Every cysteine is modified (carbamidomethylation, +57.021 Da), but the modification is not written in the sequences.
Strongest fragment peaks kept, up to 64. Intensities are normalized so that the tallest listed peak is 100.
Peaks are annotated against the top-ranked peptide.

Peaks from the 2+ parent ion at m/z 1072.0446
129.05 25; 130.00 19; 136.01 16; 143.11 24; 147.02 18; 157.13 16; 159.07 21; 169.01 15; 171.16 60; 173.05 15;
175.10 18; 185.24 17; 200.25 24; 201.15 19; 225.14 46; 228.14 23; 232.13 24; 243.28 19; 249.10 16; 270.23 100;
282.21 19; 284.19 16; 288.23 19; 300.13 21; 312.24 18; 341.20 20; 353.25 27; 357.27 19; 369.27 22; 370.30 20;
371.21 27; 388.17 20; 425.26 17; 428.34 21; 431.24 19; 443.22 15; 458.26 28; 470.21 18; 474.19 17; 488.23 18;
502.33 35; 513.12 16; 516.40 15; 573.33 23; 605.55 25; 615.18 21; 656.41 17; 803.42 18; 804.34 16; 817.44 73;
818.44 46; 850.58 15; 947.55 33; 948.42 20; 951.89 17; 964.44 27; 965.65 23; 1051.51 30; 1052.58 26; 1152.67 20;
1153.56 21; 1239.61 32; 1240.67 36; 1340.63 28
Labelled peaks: a_2 143.11 | y_1-H2O 157.13 | b_2 171.16 | y_1 175.10 | y_2 232.13 | b_3 270.23 | a_4 341.20 | b_4 369.27 | y_4 431.24 | b_5 470.21 | y_5 502.33 | y_6 573.33 | b_7 656.41 | b_8 803.42 | y_8 817.44 | y_8 M+1 818.44 | y_9 964.44 | y_10 1051.51 | y_11 1152.67 | y_12 1239.61 | y_13 1340.63
Ranked matches:
- VAVVTGEFTSTSFPFAAQAGR | confident, 99%
PTMs: none; Molecular formula: C97H147N25O30; Theoretical neutral mass: 2142.0746 Da; Intensity explained: 43%; Bonds covered: 16 of 20; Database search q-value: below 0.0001; Source protein: Aminotransferase class V (MSMEI_0952, I7FXD8); Location: 95-115; Organism: Mycolicibacterium smegmatis; Observed mass: 2142.075 Da; Order not shown by the fragments: V1-A2, G6-E7, P14-F15, Q18-A19

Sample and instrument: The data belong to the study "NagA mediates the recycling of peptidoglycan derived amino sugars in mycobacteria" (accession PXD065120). Source species: Mycolicibacterium smegmatis. Conditions of this sample: material: whole cells; medium: Middlebrook 7H9; time: mid-exponential phase (OD600 0.8); genotype: nagA deletion mutant. The protein sample was treated with trypsin for digestion. The experiment used Orbitrap Fusion as its mass spectrometer. Fragment tolerance: 0.5 m/z.